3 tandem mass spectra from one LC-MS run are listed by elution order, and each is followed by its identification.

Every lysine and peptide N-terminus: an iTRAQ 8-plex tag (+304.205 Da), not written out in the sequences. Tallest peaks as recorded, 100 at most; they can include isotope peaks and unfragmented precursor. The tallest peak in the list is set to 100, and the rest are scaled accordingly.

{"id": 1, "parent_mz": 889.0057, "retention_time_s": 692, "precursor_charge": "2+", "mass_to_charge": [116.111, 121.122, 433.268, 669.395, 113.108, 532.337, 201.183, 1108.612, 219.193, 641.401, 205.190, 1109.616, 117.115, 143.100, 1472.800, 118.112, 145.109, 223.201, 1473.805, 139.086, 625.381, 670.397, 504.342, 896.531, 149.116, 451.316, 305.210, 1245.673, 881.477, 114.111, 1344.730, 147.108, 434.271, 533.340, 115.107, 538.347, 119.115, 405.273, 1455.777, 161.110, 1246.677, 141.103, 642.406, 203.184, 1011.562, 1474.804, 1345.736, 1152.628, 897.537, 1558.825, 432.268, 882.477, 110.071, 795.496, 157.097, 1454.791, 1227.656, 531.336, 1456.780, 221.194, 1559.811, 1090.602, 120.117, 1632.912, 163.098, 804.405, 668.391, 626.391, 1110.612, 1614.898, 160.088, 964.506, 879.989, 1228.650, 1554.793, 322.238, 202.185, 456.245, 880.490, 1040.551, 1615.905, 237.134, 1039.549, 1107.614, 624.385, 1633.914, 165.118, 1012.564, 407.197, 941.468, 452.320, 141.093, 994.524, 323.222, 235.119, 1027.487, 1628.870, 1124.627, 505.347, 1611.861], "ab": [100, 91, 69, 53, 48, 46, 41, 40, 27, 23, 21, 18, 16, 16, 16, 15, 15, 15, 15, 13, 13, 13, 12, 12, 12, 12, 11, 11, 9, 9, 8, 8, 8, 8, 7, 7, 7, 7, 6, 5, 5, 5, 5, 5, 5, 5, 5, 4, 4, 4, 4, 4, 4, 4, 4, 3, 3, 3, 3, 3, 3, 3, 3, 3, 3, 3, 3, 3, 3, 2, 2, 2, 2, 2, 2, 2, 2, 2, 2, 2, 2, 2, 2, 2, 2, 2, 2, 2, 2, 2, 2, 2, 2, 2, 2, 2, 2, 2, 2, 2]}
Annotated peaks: y1 at 451.316, y2 at 538.347, y3 at 625.381, y5 at 795.496, y6 at 896.531, y7 at 1011.562, y8 at 1108.612, y9 at 1245.673, y10 at 1344.730, b1 at 433.268, b2 at 532.337, b3 at 669.395, b5 at 881.477, b7 at 1039.549, b8 at 1152.628, y7-NH3 at 994.524, y8-H2O at 1090.602, y9-H2O at 1227.656, b6-H2O at 964.506, a1 at 405.273, a2 at 504.342, a3 at 641.401, a8 at 1124.627, parent-H2O++ at 879.989, int. HP at 235.119, int. VH at 237.134, Imm-H at 110.071, intact tag at 305.210, tag reporter at 113.108, tag reporter at 114.111, tag reporter at 115.107, tag reporter at 116.111, tag reporter at 117.115, tag reporter at 118.112, tag reporter at 119.115, tag reporter at 120.117, tag reporter at 121.122, b1 isotope at 434.271, y1 isotope at 452.320, a2 isotope at 505.347, b2 isotope at 533.340, a3 isotope at 642.406, b3 isotope at 670.397, parent-H2O++ isotope at 880.490, b5 isotope at 882.477, y6 isotope at 897.537, y7 isotope at 1012.564, b7 isotope at 1040.551, y8 isotope at 1109.616, y8 2nd isotope at 1110.612, y9-H2O isotope at 1228.650, y9 isotope at 1246.677, y10 isotope at 1345.736
Sequence: QVHPDTGISSK (99%)

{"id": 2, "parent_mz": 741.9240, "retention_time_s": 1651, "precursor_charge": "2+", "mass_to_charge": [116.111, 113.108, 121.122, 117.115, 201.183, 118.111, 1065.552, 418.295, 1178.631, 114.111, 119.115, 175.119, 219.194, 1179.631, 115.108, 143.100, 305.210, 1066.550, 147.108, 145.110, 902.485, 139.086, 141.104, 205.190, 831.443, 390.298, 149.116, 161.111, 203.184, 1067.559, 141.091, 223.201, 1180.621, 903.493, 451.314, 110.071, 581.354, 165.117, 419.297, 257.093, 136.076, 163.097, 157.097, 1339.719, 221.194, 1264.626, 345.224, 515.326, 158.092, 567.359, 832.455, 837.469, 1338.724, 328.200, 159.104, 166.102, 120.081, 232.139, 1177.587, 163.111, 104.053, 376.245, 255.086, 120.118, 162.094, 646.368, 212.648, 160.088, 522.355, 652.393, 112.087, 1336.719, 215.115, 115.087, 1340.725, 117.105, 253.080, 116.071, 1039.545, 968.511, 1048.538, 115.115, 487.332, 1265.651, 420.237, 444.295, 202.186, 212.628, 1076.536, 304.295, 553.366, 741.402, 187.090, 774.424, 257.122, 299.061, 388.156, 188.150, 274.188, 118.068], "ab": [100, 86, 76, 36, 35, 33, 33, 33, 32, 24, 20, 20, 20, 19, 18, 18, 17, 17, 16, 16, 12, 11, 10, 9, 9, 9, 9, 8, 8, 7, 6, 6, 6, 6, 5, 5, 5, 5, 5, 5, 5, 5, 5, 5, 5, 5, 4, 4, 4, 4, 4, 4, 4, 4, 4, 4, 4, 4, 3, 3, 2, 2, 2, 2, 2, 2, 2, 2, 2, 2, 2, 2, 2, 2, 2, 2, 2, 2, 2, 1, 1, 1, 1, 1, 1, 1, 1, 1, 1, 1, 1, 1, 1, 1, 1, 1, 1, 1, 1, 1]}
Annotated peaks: y1 at 175.119, y2 at 232.139, y3 at 345.224, y4 at 444.295, y5 at 515.326, y6 at 646.368, y7 at 774.424, y8 at 831.443, y9 at 902.485, y10 at 1065.552, b1 at 418.295, b2 at 581.354, b3 at 652.393, b5 at 837.469, b6 at 968.511, b7 at 1039.545, y1-NH3 at 158.092, y2-NH3 at 215.115, y3-NH3 at 328.200, y10-NH3 at 1048.538, a1 at 390.298, a2 at 553.366, int. AGQ at 257.122, Imm-M at 104.053, Imm-R-NH3 at 112.087, Imm-Y at 136.076, intact tag at 305.210, tag reporter at 113.108, tag reporter at 114.111, tag reporter at 115.108, tag reporter at 115.115, tag reporter at 116.111, tag reporter at 117.105, tag reporter at 117.115, tag reporter at 118.111, tag reporter at 119.115, tag reporter at 120.118, tag reporter at 121.122, b1 isotope at 419.297, y9 isotope at 903.493, y10 isotope at 1066.550, y10 2nd isotope at 1067.559
Sequence: IYAGQMAVLGR (99%)

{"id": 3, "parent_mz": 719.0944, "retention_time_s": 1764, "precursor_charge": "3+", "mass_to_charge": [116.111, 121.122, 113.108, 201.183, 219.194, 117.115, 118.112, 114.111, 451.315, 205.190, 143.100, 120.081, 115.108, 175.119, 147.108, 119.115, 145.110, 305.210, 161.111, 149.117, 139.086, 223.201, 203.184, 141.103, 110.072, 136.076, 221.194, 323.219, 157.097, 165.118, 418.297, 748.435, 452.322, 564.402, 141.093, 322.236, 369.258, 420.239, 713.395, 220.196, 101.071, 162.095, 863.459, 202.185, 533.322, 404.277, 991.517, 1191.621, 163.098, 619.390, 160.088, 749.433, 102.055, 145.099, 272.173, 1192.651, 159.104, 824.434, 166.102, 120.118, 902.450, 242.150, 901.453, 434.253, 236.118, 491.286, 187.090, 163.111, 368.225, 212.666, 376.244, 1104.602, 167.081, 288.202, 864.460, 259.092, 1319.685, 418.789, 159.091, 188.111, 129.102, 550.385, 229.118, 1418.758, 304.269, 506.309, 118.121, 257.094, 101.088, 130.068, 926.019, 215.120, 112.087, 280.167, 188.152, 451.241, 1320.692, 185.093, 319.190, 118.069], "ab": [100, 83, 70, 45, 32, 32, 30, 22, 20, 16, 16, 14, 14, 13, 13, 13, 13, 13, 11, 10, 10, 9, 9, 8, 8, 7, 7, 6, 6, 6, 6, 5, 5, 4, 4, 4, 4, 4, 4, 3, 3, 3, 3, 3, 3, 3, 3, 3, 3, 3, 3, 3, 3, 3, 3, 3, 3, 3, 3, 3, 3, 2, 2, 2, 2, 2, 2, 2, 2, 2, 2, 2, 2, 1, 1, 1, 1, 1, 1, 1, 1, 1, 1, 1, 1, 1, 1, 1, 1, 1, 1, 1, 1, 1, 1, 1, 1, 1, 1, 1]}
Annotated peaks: y1 at 175.119, y2 at 288.202, y4 at 506.309, y5 at 619.390, y6 at 748.435, y7 at 863.459, y8 at 991.517, y9 at 1104.602, y10 at 1191.621, y11 at 1319.685, y12 at 1418.758, b1++ at 369.258, b2++ at 418.789, b11-NH3++ at 926.019, Imm-Q at 101.071, Imm-E at 102.055, Imm-R-NH3 at 112.087, intact tag at 305.210, tag reporter at 113.108, tag reporter at 114.111, tag reporter at 115.108, tag reporter at 116.111, tag reporter at 117.115, tag reporter at 118.112, tag reporter at 118.121, tag reporter at 119.115, tag reporter at 120.118, tag reporter at 121.122, y6 isotope at 749.433, y7 isotope at 864.460, y11 isotope at 1320.692
Sequence: KVQSLQDEIAFIR (90%)

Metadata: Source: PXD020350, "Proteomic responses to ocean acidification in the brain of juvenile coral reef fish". The sample derives from Acanthochromis polyacanthus. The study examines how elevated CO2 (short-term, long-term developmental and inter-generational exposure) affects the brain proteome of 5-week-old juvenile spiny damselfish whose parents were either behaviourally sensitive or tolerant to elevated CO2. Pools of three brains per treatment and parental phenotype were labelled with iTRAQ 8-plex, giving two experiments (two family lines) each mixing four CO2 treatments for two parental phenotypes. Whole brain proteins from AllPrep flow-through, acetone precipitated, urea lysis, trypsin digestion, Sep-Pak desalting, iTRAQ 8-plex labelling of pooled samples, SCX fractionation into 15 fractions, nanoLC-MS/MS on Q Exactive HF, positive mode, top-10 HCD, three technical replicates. Recorded for this sample: material: whole brain; time: juvenile, 5 weeks old; extract: protein, tryptic peptides, SCX fractionated; mixed channels: control and elevated CO2 (short-term, long-term, inter-generational) for sensitive and tolerant parental phenotypes. Proteolysis was carried out with trypsin. Spectrometer: Q Exactive HF.